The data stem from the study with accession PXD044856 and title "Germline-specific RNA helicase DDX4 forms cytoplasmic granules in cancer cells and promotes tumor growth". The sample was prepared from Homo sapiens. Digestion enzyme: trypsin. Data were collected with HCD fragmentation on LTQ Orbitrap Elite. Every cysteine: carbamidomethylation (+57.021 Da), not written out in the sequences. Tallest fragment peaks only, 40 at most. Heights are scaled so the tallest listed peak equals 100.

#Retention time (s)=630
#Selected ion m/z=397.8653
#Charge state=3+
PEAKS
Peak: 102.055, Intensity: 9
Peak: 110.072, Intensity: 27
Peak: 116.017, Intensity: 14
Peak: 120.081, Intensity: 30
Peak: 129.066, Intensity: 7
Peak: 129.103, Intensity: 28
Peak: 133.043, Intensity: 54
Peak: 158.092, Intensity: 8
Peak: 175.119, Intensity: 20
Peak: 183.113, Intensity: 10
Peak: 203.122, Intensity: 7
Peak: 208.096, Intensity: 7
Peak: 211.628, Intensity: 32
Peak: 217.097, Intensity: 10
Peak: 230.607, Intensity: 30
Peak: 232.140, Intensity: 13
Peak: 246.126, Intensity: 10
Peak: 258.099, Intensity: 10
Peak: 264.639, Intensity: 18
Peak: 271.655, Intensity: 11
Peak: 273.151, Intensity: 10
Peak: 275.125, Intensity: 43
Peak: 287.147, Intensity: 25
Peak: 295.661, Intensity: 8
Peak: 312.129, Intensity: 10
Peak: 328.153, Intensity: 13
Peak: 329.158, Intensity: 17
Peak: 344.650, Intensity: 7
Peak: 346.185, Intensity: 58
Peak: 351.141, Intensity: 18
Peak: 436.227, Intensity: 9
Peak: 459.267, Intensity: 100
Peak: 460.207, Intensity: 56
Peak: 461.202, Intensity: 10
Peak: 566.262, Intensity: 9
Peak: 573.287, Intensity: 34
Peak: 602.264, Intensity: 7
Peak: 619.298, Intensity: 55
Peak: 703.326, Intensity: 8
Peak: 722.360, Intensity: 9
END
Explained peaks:
mz,ion
110.072,immonium H
133.043,immonium C(cam)
158.092,y(1)-NH3+
175.119,y(1)+
230.607,b(4)++
232.140,y(2)+
275.125,b(2)+
287.147,b(5)++
328.153,b(3)-H2O+
329.158,y(3)-NH3+
346.185,y(3)+
459.267,y(4)+
460.207,b(4)+
573.287,b(5)+
619.298,y(5)+
Possible identities:
1. HHANLCLNGR: very high, 99%
Calculated mass: 1190.5727 Da; Error: +1.1 ppm; Share of listed intensity explained: 64%; Backbone bonds with an ion: 7 of 9; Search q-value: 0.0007; Stretches of unproven order: A3-N4